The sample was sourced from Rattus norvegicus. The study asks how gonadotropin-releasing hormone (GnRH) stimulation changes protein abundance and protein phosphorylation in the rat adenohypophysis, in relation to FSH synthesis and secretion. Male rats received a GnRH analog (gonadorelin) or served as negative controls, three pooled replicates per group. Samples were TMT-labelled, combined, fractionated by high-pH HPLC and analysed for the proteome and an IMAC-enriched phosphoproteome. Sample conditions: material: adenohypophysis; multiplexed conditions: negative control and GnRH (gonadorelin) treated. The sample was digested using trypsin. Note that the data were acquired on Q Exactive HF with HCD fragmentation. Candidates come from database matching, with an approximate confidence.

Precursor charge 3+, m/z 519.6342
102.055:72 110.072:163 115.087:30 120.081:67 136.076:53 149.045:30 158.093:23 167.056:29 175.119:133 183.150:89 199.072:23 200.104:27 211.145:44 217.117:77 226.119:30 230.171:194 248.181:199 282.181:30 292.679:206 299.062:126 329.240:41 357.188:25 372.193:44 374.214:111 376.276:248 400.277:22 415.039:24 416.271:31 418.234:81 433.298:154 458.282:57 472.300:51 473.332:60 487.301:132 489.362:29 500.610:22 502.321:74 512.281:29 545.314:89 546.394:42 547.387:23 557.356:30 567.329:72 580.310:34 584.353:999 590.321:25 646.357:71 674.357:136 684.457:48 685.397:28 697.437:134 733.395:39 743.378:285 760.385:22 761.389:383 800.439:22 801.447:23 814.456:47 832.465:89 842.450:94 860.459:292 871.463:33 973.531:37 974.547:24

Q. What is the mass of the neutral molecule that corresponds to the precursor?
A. From (m/z − 1.00728) × 3 we get 1555.881 Da.

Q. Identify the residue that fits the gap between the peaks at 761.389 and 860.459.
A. Observed 99.070, residue mass 99.068, matched to valine (V).

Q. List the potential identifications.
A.
1. [TMT6plex]-VSEESVLPLAQR	99%

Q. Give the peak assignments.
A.
102.055: immonium E
158.093: y1-NH3
175.119: y1
183.150: internal LP-CO
200.104: internal AQ
211.145: internal LP
230.171: whole tag
282.181: internal PLA
292.679: y5++
329.240: b1
357.188: y3-NH3
374.214: y3
416.271: b2
487.301: y4
545.314: b3
567.329: y5-NH3
584.353: y5
674.357: b4
697.437: y6
733.395: a5
743.378: b5-H2O
761.389: b5
832.465: a6
842.450: b6-H2O
860.459: b6

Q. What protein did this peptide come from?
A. Apoptotic chromatin condensation inducer in the nucleus (Acin1, E9PST5), residues 496 to 507.

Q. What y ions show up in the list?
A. y1, y3, y4, y5 and y6.

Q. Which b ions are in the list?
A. b1, b2, b3, b4, b5 and b6.

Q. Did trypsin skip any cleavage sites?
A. None.